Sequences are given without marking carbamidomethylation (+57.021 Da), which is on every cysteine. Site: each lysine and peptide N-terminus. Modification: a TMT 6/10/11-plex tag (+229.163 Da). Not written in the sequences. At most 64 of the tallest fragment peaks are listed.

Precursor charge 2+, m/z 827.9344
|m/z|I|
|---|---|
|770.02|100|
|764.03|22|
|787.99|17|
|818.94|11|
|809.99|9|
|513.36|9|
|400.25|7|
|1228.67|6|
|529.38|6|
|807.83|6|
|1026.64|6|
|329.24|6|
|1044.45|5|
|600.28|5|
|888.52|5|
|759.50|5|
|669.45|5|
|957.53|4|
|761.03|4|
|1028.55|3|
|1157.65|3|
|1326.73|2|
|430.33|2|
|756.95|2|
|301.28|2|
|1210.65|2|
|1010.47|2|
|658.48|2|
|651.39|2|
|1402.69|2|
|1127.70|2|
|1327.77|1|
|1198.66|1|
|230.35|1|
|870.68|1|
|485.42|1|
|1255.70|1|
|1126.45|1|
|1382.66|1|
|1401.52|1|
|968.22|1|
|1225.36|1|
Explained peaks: [(430.33, "y4"), (529.38, "y5 +V"), (759.50, "y7 +TE"), (888.52, "y8 +E"), (1326.73, "y12"), (329.24, "b1 +V"), (400.25, "b2 +A"), (513.36, "b3 +L"), (600.28, "b4 +S"), (957.53, "y9-H3PO4"), (1044.45, "y10-H3PO4"), (1157.65, "y11-H3PO4"), (1228.67, "y12-H3PO4"), (669.45, "b5-H3PO4"), (1028.55, "b8-H3PO4"), (1127.70, "b9-H3PO4"), (1198.66, "b10-H3PO4"), (301.28, "a1"), (485.42, "a3"), (818.94, "prec-H2O++"), (1327.77, "y12 isotope")]
Ranking: {"VALSS[Phospho]ETEVALAR": "probable, 95%"}
Modified residues: phosphorylation on S5
Calculated mass: 1653.8542 Da
Precursor error: +0.1 ppm
Explained intensity: 33%
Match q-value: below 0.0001
Species: Homo sapiens

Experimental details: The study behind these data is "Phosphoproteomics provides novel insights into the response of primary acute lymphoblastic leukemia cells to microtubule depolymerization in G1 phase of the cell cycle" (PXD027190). The sample was prepared from Homo sapiens. The study asks which protein expression and phosphorylation changes follow microtubule depolymerization by vincristine in G1-phase primary acute lymphoblastic leukemia cells. Elutriated G1 cells were treated with vehicle or vincristine for 12 h, with or without palbociclib pretreatment to block death induction, in biological triplicate and measured by TMT-multiplexed phosphoproteomics and total proteomics. Sample details: strain: ALL-5 primary acute lymphoblastic leukemia cells; material: cells (G1 phase, elutriated); health: acute lymphoblastic leukemia; medium: Iscove's Modified Dulbecco's Medium with supplements; extract: phosphopeptide enriched (TiO2 and Fe-NTA). Digestion protease: trypsin. The mass spectrometer used for acquisition was Orbitrap Fusion Lumos. Expect fragment mass errors of up to 0.5 m/z.